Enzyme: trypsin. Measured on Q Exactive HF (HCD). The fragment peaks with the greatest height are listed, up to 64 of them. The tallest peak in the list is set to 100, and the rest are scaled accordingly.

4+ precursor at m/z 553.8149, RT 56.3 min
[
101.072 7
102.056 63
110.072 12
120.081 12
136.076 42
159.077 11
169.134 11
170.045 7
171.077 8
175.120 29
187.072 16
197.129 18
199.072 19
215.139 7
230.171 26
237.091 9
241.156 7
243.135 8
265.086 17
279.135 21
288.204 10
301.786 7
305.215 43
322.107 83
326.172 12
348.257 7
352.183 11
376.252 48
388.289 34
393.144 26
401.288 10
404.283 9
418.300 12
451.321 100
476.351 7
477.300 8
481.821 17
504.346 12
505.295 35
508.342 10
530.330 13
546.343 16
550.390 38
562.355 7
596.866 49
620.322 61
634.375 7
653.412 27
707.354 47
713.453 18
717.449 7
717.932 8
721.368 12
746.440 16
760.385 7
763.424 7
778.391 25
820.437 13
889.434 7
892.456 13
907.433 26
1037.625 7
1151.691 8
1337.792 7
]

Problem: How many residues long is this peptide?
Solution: 14 residues in total.

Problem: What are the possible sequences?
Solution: (+304.21)-AEDTGELTEK(+304.21)EIIR (confidence 99%)

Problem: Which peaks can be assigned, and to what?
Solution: immonium E 102.056, y1 175.120, y2 288.204, intact tag 305.215, a1 348.257, b1 376.252, y3 401.288, a2 477.300, y5^2 481.821, b2 505.295, y4 530.330, y6^2 546.343, y7^2 596.866, b3 620.322, y8^2 653.412, y9^2 717.932, b4 721.368, y10^2 746.440, b5-H2O 760.385, b5 778.391, b6 907.433

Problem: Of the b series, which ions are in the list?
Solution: b1, b2, b3, b4, b5 and b6.

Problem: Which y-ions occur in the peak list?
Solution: y1, y2, y3, y4, y5, y6, y7, y8, y9 and y10.

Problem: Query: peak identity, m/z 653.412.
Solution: The ion at m/z 653.412 is y8^2, corresponding to the last 8 residues (LTEKEIIR), charge 2+.

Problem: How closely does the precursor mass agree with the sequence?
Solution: Theoretical m/z 553.8134; mass error +2.8 ppm.